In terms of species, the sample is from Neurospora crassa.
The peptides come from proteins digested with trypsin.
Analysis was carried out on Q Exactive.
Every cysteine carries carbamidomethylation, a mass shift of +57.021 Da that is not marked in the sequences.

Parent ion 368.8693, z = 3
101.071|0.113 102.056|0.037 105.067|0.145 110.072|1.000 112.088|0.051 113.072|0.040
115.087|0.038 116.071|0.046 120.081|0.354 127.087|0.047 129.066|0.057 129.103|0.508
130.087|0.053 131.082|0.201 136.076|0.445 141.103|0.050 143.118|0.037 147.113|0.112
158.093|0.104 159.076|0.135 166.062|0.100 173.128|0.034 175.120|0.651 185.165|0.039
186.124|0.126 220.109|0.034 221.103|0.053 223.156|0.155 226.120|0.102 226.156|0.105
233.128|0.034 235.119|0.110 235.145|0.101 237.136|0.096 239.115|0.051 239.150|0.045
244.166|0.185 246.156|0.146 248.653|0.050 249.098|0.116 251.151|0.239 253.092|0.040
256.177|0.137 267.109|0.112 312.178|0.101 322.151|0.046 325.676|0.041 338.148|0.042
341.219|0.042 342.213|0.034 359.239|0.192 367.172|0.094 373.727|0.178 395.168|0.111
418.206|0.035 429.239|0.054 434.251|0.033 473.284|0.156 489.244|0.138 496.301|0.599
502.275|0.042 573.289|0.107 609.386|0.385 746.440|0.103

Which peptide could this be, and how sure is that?
TGAEHLHIAR [near certain, 99%]

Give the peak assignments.
110.072 -> immonium H, 175.120 -> y1+, 496.301 -> y4+, 609.386 -> y5+, 251.151 -> int(HL), 131.082 -> a2+, 359.239 -> y3+, 373.727 -> y6++, 223.156 -> int(HL-CO), 246.156 -> y2+, 159.076 -> b2+, 249.098 -> int(EH-H2O), 101.071 -> int(GA-CO), 267.109 -> int(EH), 395.168 -> int(GAEH), 158.093 -> y1-NH3+, 746.440 -> y6+, 129.066 -> int(GA), 429.239 -> y7-H2O++, 239.115 -> int(EH-CO), 112.088 -> immonium R-NH3, 248.653 -> y4++, 338.148 -> int(AEH), 502.275 -> y9++, 102.056 -> immonium E, 342.213 -> y3-NH3+

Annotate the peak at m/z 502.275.
m/z 502.275, ion y9++, the last 9 residues (GAEHLHIAR), charge 2+.

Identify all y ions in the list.
y1, y2, y3, y4, y5, y6 and y9.

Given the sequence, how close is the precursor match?
The calculated m/z equals 368.8685; accordingly, the error equals +2.2 ppm.